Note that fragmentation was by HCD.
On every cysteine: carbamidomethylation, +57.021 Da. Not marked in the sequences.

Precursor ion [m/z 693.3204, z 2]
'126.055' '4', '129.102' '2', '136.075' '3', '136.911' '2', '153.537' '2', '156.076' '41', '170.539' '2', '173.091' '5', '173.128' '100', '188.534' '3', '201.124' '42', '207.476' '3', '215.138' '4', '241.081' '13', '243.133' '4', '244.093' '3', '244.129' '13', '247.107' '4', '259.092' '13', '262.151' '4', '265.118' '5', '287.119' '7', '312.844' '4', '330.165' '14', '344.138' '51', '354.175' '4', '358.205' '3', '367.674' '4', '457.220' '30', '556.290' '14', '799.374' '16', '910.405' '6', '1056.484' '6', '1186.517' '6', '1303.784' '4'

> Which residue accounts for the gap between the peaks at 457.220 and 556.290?
It works out to 99.070, which fits valine (V) (residue mass 99.068).

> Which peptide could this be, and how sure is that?
#1 SLEEQNEVIGMH | almost certain, 99%

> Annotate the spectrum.
156.076 = y(1), 173.128 = a(2), 201.124 = b(2), 215.138 = int LE-28, 241.081 = int EE-18, 243.133 = int LE, 244.093 = int NE, 259.092 = int EE, 287.119 = y(2), 330.165 = b(3), 344.138 = y(3), 457.220 = y(4), 556.290 = y(5), 799.374 = y(7), 910.405 = y(8)-17, 1056.484 = y(9)

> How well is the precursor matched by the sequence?
The m/z should be 693.3219 in theory, so the error is -2.2 ppm.